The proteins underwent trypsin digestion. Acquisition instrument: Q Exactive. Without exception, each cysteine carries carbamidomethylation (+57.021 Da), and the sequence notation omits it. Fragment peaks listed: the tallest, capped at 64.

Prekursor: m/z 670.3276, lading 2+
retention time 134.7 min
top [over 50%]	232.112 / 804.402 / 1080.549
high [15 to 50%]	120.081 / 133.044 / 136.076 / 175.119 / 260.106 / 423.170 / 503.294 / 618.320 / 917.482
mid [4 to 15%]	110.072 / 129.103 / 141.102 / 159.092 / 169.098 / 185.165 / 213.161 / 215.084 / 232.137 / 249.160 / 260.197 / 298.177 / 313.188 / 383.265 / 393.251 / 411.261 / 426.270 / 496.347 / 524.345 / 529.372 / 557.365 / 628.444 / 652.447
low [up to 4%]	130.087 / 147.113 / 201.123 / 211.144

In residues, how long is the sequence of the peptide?
The peptide has 10 residues.

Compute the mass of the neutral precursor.
1338.641 Da, calculated as (m/z − 1.00728) × 2.

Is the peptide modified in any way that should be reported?
Modifications to report: none.

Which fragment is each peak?
175.119 y1 +R
503.294 y4 +LQS
618.320 y5 +D
804.402 y6 +W
917.482 y7 +I
1080.549 y8 +Y
260.106 b2 +CV
423.170 b3 +Y
133.044 a1
232.112 a2
136.076 Y immonium
159.092 W immonium

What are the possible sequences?
CVYIWDLQSR
Confidence: 0.99